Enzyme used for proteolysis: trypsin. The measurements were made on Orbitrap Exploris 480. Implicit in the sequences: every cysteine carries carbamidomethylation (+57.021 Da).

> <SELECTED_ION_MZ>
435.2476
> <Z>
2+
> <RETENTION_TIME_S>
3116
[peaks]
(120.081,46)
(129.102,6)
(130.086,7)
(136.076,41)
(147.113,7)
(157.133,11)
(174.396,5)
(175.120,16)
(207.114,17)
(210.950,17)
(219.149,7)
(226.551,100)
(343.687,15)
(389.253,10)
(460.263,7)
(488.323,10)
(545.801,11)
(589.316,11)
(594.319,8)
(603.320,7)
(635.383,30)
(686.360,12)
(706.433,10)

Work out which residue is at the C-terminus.
That is arginine (R).

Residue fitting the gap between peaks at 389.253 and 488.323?
Peak-to-peak difference 99.070; matches valine (V), residue mass 99.068.

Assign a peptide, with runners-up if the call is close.
YAFVLTR
Posterior probability: 0.99

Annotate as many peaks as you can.
120.081 is F immonium, 136.076 is Y immonium, 175.120 is y1, 207.114 is a2, 389.253 is y3, 488.323 is y4, 594.319 is b5, 635.383 is y5, 706.433 is y6

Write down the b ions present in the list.
b5.

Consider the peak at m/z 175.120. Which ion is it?
The annotation at m/z 175.120 is y1, which stands for the last residue (R), charge 1+.

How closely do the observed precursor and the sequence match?
theoretical_mz=435.2476; error=0.0 ppm.

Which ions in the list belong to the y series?
y1, y3, y4, y5 and y6.